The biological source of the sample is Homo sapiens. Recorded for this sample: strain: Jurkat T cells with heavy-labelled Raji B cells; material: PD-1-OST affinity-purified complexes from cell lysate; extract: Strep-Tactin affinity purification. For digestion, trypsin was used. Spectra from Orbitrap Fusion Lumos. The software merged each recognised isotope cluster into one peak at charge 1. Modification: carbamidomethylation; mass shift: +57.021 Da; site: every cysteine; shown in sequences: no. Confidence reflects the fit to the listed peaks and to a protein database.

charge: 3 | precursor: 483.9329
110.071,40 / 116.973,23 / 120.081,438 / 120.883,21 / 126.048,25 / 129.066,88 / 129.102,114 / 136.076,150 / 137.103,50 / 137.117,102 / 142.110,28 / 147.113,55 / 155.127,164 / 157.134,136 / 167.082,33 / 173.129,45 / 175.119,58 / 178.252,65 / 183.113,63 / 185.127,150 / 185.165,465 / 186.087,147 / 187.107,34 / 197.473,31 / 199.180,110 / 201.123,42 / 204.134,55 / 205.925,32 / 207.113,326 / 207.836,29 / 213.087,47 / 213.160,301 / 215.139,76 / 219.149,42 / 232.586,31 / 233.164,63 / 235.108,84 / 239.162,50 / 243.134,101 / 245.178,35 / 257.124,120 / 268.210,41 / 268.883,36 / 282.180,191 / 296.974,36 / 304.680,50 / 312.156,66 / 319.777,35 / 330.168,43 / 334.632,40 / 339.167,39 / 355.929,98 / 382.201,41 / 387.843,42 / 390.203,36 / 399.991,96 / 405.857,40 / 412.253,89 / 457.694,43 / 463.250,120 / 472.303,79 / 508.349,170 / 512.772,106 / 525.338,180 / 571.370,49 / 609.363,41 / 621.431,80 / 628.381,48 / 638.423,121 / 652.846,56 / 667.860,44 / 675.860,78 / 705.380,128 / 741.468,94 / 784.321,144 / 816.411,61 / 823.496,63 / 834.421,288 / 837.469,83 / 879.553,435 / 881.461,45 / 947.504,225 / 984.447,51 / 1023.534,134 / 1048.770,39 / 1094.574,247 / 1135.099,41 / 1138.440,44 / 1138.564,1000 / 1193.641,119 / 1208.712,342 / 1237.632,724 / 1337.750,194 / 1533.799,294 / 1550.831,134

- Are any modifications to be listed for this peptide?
  Yes, modified as follows: a heavy SILAC label on K13.

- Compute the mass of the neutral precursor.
  Multiplying (m/z − 1.00728) by 3 gives a neutral mass of 1448.777 Da.

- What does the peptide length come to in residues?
  13 residues in total.

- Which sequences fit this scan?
  VLVDGEEHVGFLK(+8) (almost certain)

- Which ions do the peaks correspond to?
  110.071 (imm H), 120.081 (imm F), 137.117 (y1-H2O), 155.127 (y1), 185.165 (a2), 213.160 (b2), 268.210 (y2), 472.303 (y4), 571.370 (y5), 675.860 (y12 2+), 837.469 (y7), 1023.534 (y9), 1138.564 (y10), 1237.632 (y11)

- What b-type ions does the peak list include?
  b2.

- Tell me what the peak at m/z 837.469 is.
  The peak at m/z 837.469 is assigned to y7, which represents the last 7 residues (EHVGFLK), charge 1+.

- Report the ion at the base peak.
  The ion y10 gives the peak at m/z 1138.564; it corresponds to the last 10 residues (DGEEHVGFLK), charge 1+.

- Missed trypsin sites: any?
  No site was missed.